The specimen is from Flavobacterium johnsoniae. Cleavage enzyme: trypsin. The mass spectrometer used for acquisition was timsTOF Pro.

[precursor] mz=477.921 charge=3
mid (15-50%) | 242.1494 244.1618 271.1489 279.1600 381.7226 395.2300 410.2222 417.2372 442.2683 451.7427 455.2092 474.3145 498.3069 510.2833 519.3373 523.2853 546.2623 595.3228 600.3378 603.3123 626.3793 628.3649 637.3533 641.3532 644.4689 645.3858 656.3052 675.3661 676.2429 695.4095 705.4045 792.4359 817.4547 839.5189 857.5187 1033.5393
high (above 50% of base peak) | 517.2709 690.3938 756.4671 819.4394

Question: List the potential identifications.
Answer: EIGVDVENGFKPK, probability 99%

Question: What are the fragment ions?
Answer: 244.16 (y2), 410.22 (y7 2+), 517.27 (y9 2+), 519.34 (y4), 595.32 (y11 2+), 690.39 (y6), 819.44 (y7), 1033.54 (y9)

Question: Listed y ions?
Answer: y2, y4, y6, y7, y9 and y11.

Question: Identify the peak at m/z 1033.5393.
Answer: The peak at m/z 1033.5393 is y9: the last 9 residues (DVENGFKPK), charge 1+.